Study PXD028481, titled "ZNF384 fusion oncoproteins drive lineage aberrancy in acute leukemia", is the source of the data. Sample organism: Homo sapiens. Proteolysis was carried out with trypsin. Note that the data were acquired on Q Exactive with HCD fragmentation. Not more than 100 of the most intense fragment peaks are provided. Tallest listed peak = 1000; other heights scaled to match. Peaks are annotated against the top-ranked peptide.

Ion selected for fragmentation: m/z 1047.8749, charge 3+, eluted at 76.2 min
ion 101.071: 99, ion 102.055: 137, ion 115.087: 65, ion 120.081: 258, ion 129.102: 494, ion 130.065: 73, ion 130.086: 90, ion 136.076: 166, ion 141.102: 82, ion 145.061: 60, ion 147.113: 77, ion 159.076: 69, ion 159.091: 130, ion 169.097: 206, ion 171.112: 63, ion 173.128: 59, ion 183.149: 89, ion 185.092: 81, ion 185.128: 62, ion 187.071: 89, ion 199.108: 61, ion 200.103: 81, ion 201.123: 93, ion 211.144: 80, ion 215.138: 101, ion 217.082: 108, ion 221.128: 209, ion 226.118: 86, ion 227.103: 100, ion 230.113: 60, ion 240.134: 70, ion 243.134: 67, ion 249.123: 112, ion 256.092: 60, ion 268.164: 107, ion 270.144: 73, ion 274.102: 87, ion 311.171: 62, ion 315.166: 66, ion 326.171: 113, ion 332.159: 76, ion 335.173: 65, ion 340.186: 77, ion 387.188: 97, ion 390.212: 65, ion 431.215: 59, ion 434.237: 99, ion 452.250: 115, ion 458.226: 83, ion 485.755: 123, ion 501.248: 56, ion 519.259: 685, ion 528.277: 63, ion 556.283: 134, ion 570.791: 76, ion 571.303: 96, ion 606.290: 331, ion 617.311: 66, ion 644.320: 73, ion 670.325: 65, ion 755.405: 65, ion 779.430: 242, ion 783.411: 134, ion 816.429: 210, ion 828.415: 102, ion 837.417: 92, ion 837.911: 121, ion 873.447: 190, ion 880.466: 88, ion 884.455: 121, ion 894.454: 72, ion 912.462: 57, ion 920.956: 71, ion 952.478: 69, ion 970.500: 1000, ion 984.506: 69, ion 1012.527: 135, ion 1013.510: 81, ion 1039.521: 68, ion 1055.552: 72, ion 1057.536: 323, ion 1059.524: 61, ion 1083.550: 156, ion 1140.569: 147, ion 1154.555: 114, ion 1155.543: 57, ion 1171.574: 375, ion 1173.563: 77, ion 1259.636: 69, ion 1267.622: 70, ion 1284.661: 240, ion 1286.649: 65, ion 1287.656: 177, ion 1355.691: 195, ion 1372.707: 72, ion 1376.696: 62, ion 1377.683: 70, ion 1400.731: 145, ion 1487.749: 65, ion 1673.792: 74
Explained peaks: 147.113 y1, 335.173 y3, 519.259 y5, 606.290 y6, 816.429 y8, 873.447 y9, 970.500 y10, 485.755 y10^2+, 1057.536 y11, 1171.574 y12, 1284.661 y13, 1355.691 y14, 556.283 b6, 670.325 b8, 783.411 b9, 884.455 b10, 1012.527 b11, 1083.550 b12, 1140.569 b13, 570.791 b13^2+, 1287.656 b14, 644.320 b14^2+, 1400.731 b15, 1487.749 b16, 837.417 b18^2+, 129.102 y1-18, 130.086 y1-17, 501.248 y5-18, 952.478 y10-18, 1039.521 y11-18, 1154.555 y12-17, 1267.622 y13-17, 828.415 b18-18^2+, 920.956 b20-17^2+, 1259.636 b27-18^2+, 1055.552 a12, 145.061 int. SG, 159.076 int. DA-28, 171.112 int. GL, 173.128 int. LS-28, 183.149 int. PL-28, 185.092 int. SP, 185.128 int. LA, 187.071 int. DA, 200.103 int. QA, 201.123 int. LS, 211.144 int. PL, 215.138 int. LT, 230.113 int. TQ, 243.134 int. EL, 256.092 int. SGE-18, 268.164 int. GPL, 274.102 int. SGE, 315.166 int. LNS, 387.188 int. LSGE, 452.250 int. PGPLS, 101.071 immonium Q, 102.055 immonium E, 120.081 immonium F, 837.911 b18^2+ 13C
Potential peptides:
  GRDAGVGGLTQAGFLSGELALNSPGPLSPSGMK (0.99)
Modifications: none | Molecular formula: C135H221N39O45S | Explained intensity: 71% | Bond coverage: 22 of 32 | Protein match: Transcription factor E2-alpha (TCF3, P15923) | Location: 112-144 | Precursor neutral mass: 3140.603 Da | Termini: one end was not made by the enzyme